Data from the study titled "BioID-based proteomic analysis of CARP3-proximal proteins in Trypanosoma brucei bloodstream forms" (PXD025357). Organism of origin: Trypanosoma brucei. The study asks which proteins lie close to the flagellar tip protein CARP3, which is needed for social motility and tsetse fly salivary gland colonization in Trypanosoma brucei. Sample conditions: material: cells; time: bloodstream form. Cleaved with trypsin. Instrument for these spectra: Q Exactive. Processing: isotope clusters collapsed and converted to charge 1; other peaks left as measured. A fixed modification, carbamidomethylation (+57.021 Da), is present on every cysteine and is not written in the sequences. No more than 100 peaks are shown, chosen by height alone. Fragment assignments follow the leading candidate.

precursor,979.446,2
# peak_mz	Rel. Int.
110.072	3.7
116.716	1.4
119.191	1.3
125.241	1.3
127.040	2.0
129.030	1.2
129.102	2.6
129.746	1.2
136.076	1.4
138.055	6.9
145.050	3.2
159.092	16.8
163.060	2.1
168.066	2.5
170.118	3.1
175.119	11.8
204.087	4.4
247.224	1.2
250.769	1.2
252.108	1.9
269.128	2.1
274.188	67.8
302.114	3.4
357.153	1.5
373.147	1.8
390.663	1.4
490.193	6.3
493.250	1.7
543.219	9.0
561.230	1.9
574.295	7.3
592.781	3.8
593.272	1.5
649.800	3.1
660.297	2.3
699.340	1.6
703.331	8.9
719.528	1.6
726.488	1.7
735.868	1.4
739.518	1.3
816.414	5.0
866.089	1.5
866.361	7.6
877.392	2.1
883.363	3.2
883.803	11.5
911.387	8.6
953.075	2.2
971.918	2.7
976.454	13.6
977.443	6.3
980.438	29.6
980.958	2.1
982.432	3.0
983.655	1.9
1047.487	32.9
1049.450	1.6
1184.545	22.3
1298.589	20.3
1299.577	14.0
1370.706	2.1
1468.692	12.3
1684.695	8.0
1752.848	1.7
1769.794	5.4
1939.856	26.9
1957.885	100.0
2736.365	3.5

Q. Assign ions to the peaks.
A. 175.119 y1 +R, 274.188 y2 +V, 574.295 y5 +AND, 703.331 y6 +E, 816.414 y7 +I, 976.454 y8 +C, 1047.487 y9 +A, 1184.545 y10 +H, 592.781 y10++, 1298.589 y11 +N, 649.800 y11++, 699.340 y12++ +V, 1468.692 y13 +A, 1769.794 y15 +WD, 490.193 b4, 561.230 b5 +A, 660.297 b6 +V, 911.387 b8 +NH, 982.432 b9 +A, 1684.695 b15, 357.153 b3-H2O, 543.219 b5-H2O, 1957.885 precursor, 252.108 internal NH, 302.114 internal WD, 110.072 Imm-H, 159.092 Imm-W

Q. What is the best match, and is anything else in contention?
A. STWDAVNHACIEANDVR
Estimated probability: 99%

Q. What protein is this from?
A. Clathrin heavy chain (Tb10.70.0830, Q38B01), residues 1267 to 1283.

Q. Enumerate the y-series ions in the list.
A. y1, y2, y5, y6, y7, y8, y9, y10, y11, y12, y13 and y15.

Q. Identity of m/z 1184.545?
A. Peak at m/z 1184.545, assigned y10: the last 10 residues (HACIEANDVR), charge 1+.